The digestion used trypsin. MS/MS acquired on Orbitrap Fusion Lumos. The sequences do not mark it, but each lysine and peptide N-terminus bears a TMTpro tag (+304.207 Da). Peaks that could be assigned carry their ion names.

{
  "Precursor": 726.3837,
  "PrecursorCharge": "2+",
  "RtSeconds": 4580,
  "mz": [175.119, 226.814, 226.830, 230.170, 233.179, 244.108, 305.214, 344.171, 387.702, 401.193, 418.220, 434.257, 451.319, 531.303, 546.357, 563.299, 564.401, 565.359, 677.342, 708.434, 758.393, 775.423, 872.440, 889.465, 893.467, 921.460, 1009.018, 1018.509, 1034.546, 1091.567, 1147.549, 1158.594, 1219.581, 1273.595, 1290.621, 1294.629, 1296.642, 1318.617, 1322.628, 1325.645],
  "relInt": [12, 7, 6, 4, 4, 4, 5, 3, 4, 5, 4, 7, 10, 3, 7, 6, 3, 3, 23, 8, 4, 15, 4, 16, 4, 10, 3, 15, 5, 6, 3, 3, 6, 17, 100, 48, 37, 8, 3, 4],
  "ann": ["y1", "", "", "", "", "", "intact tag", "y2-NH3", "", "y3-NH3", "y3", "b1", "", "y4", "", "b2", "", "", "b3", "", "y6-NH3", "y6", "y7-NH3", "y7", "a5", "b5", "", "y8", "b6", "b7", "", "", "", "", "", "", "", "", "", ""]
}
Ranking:
* EENPFLGWR, 99%
Modifications: only the fixed ones | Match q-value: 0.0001 | Measured neutral mass: 1450.753 Da | Order taken from the database: P4-F5